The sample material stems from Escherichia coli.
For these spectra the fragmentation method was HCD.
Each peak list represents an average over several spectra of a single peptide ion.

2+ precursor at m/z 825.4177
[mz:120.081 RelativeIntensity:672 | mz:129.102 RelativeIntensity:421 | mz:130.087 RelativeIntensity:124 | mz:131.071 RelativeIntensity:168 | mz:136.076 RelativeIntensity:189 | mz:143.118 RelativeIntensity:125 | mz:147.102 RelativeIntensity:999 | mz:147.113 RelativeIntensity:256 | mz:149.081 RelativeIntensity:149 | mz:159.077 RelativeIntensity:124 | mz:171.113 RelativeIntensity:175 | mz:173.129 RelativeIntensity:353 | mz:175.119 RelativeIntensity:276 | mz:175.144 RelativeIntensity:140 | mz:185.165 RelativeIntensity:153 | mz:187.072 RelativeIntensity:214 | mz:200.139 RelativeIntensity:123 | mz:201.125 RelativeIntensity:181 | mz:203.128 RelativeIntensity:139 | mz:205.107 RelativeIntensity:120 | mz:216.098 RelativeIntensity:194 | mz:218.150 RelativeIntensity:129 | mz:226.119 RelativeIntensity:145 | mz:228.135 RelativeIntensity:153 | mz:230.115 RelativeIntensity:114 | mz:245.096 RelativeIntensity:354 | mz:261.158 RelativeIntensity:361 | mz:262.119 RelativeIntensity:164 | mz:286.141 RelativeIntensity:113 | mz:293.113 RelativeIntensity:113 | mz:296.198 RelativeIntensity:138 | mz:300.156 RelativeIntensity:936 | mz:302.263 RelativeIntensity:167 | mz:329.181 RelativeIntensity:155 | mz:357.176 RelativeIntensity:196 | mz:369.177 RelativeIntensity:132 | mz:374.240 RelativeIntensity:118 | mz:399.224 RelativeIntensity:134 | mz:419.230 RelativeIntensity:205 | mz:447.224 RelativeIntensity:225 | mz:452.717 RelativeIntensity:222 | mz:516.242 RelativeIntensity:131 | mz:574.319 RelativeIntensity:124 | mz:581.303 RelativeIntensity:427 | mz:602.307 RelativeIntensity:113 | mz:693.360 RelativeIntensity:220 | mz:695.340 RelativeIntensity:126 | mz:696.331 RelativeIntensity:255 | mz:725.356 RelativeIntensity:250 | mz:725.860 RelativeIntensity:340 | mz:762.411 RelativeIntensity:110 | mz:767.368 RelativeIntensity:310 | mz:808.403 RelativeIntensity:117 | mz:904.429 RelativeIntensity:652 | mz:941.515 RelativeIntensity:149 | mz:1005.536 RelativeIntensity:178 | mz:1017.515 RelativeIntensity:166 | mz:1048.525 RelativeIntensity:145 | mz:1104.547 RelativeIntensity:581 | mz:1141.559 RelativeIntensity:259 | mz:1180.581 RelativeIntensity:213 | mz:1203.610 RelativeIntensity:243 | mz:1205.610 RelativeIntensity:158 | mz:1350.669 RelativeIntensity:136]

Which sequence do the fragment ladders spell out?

The precursor sits at m/z 825.4177 with charge 2+, so the neutral mass is 1648.821 Da.

y ladder, read from the C-terminal end, beginning with water plus a proton (19.018):
y1 175.119: +156.101 = R
y? 581.303: +406.184 = a stretch of undetermined residues
y? 696.331: +115.028 = D
y? 767.368: +71.037 = A
y? 904.429: +137.061 = H
y? 1017.515: +113.086 = L/I
y? 1104.547: +87.032 = S
y? 1203.610: +99.063 = V
y? 1350.669: +147.059 = F
What remains between the final y ion and the whole peptide (MH+)? 299.16 = a mass that would fit L/I + W

b series read N-terminus first; origin at a proton (1.007):
b? 187.072: +186.065 = a mass that would fit W, or A + D, or E + G
b? 300.156: +113.084 = L/I
b? 447.224: +147.068 = F

These singly charged ions give only part of the sequence: <gap 186.065>LFVSLHAD<gap 406.184>R. L = Leu or Ile.

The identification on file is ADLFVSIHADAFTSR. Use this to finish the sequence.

186.065: AD, 186.064 by calculation
406.184: AFTS, 406.185 by calculation
The whole peptide comes to 1648.821 Da, against 1648.821 measured.

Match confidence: 0.99
Fragment annotation:
175.119 y1+
581.303 y5+
696.331 y6+
767.368 y7+
904.429 y8+
452.717 y8++
1017.515 y9+
1104.547 y10+
1203.610 y11+
602.307 y11++
1350.669 y12+
187.072 b2+
300.156 b3+
447.224 b4+
159.077 a2+
419.230 a4+
120.081 immonium F